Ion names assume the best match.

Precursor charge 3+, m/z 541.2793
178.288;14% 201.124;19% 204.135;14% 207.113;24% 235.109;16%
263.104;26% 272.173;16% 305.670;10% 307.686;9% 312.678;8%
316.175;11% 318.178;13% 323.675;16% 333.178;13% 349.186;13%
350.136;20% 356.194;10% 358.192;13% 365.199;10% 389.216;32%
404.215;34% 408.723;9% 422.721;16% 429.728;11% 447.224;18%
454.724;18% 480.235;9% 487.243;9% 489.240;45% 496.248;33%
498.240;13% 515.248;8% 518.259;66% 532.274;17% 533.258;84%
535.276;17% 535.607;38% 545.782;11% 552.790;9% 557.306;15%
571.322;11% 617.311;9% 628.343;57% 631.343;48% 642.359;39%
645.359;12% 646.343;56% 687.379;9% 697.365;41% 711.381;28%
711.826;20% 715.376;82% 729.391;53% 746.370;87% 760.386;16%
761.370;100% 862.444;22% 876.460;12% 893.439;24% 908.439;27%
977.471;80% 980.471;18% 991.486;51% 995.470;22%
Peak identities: no assignments
Match: unidentified

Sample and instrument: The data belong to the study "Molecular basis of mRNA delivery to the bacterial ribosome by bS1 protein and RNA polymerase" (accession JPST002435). Species: Escherichia coli. Experimental condition: fraction: peptide SEC fraction 10. Protein digestion was performed with trypsin. Spectra were acquired by HCD fragmentation; the instrument was Orbitrap Fusion Lumos.